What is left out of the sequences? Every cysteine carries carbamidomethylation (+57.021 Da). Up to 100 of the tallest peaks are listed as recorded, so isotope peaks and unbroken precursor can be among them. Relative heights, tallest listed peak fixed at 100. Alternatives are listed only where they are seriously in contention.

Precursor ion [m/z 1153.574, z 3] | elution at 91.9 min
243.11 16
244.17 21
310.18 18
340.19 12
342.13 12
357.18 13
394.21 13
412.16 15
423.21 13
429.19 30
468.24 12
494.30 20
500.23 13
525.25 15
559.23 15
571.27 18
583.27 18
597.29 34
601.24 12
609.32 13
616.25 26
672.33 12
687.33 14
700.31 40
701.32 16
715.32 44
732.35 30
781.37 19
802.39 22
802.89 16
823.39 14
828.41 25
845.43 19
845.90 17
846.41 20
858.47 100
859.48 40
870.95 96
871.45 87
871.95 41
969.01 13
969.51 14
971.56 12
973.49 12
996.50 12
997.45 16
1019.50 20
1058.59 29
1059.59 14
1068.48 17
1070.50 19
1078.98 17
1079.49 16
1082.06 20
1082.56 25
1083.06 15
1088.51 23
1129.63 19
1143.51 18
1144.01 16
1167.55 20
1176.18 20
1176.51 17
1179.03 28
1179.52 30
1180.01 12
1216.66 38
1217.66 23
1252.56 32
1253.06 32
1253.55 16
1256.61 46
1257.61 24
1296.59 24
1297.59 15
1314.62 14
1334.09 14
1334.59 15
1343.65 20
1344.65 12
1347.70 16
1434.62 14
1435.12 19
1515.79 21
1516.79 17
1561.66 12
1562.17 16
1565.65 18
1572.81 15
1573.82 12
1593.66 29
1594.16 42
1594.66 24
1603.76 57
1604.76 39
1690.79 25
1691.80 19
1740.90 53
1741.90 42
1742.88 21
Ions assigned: 244.17 = y2, 858.47 = y7, 971.56 = y8, 1058.59 = y9, 1129.63 = y10, 1216.66 = y11, 1347.70 = y12, 1515.79 = y14, 1572.81 = y15, 1740.90 = y17, 870.95 = y17^2, 969.01 = y19^2, 1082.06 = y21^2, 500.23 = b5, 571.27 = b6, 700.31 = b7, 997.45 = b10, 1068.48 = b11, 1167.55 = b12, 1296.59 = b13, 394.21 = int. PAGPA, 468.24 = int. LEQP, 525.25 = int. PAGPAM, 597.29 = int. PEAAVE, 701.32 = b7 13C, 859.48 = y7 13C, 871.45 = y17^2 13C, 871.95 = y17^2 13C2, 969.51 = y19^2 13C, 1059.59 = y9 13C, 1082.56 = y21^2 13C, 1083.06 = y21^2 13C2, 1217.66 = y11 13C, 1297.59 = b13 13C, 1516.79 = y14 13C, 1573.82 = y15 13C, 1741.90 = y17 13C
Candidate sequences: {"AEEVAAEPEAAVEPEPVPAGPAMSASIPFLEQPK": 0.98}
Intensity explained: 44%
Bond coverage: 18 of 33
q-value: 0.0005
Protein match: Light harvesting complex protein (LHCP4, D8LCR7)
Location: 43-76
Organism: Ectocarpus siliculosus
Precursor neutral mass: 3457.700 Da
Residues whose order the peaks leave open: A1-A5, P8-A10, P14-E15, P16-V17, P18-A19, P21-A22, P28-Q32, P33-K34

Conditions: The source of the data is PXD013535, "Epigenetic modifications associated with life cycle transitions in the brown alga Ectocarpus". The sample was taken from Ectocarpus siliculosus. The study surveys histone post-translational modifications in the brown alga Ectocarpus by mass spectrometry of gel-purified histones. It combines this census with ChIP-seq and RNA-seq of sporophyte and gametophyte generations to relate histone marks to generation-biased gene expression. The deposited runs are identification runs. Conditions of this sample: strain: Ec32; material: histones from isolated nuclei; extract: acid-extracted histones, SDS-PAGE gel band, protease digest. The proteins had been digested by trypsin. The measurements used Q Exactive HF-X as the mass spectrometer and HCD for fragmentation.